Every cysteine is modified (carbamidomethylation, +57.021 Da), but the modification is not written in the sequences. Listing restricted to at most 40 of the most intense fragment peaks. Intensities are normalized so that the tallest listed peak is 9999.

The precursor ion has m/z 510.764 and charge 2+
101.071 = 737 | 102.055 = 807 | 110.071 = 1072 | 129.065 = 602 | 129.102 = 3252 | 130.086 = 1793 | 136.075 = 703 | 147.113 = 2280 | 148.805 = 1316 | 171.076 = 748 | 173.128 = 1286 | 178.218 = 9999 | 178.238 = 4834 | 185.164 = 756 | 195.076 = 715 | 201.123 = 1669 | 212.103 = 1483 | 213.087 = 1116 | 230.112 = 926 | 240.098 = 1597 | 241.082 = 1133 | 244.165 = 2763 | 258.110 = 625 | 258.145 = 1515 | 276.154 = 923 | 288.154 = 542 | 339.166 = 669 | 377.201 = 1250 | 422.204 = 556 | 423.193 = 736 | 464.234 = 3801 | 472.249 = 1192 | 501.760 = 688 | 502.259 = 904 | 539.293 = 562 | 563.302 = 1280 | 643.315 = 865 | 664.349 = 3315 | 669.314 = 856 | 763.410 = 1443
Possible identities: {"QEVTVSTEK": "99%"}
Molecular formula: C42H73N11O18
Monoisotopic mass: 1019.5135 Da
Observed mass: 1019.513 Da
Residues the ladder does not order: Q1-E2
Fragment ions:
101.071 = 737 a1 | 102.055 = 807 Imm-E | 110.071 = 1072 unknown | 129.065 = 602 unknown | 129.102 = 3252 y1-H2O | 130.086 = 1793 y1-NH3 | 136.075 = 703 unknown | 147.113 = 2280 y1 | 148.805 = 1316 unknown | 171.076 = 748 unknown | 173.128 = 1286 VT-CO internal | 178.218 = 9999 unknown | 178.238 = 4834 unknown | 185.164 = 756 unknown | 195.076 = 715 unknown | 201.123 = 1669 VT internal | 212.103 = 1483 unknown | 213.087 = 1116 unknown | 230.112 = 926 a2 | 240.098 = 1597 b2-H2O | 241.082 = 1133 b2-NH3 | 244.165 = 2763 unknown | 258.110 = 625 b2 | 258.145 = 1515 y2-H2O | 276.154 = 923 y2 | 288.154 = 542 TVS internal | 339.166 = 669 b3-H2O | 377.201 = 1250 y3 | 422.204 = 556 unknown | 423.193 = 736 unknown | 464.234 = 3801 y4 | 472.249 = 1192 unknown | 501.760 = 688 precursor-H2O^2 | 502.259 = 904 unknown | 539.293 = 562 unknown | 563.302 = 1280 y5 | 643.315 = 865 unknown | 664.349 = 3315 y6 | 669.314 = 856 unknown | 763.410 = 1443 unknown

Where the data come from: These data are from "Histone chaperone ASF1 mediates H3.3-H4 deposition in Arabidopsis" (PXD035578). Organism of origin: Arabidopsis thaliana. The study asks whether the Arabidopsis histone chaperone ASF1 works with the HIRA (H3.3) or CAF-1 (H3.1) deposition pathway. Immunoprecipitation-mass spectrometry of tagged ASF1A and ASF1B from inflorescences identified interacting proteins, alongside genetic, chromatin and transcriptomic analyses of asf1 mutants. Conditions of this sample: strain: Col-0; method: IP-MS, 140 min gradient, Orbitrap. Protein digestion was performed with trypsin. The fragments were produced by HCD.